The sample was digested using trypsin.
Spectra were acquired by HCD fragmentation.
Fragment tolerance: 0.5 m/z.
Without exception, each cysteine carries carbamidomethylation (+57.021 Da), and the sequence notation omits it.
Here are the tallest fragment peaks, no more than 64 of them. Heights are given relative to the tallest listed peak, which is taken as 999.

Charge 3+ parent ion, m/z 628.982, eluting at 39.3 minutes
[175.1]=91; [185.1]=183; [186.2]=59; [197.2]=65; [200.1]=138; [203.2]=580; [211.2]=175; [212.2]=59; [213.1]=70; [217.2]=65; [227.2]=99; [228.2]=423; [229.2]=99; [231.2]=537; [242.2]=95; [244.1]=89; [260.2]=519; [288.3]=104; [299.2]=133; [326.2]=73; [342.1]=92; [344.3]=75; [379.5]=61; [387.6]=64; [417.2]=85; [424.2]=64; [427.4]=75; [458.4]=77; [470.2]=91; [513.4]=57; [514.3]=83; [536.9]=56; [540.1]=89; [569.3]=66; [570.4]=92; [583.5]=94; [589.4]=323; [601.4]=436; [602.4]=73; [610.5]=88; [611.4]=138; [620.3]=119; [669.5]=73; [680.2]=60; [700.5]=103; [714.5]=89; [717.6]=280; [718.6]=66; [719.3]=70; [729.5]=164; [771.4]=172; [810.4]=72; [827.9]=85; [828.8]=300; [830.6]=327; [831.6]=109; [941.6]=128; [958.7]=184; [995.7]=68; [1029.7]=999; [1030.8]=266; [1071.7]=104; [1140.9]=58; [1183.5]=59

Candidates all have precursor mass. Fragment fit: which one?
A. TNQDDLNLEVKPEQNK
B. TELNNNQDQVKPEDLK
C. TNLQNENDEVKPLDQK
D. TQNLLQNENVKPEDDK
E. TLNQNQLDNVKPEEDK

Answer: B
Per candidate, the matched b and y ions number 2 for A, 11 for B, 4 for C, 8 for D and 5 for E.

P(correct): 0.99
Interpreted peaks:
mz,ion
260.2,y2
601.4,y5
729.5,y6
1071.7,y9
714.5,y12^2
771.4,y13^2
827.9,y14^2
231.2,b2
344.3,b3
458.4,b4
213.1,b2-H2O
326.2,b3-H2O
669.5,b6-NH3
203.2,a2
602.4,y5+i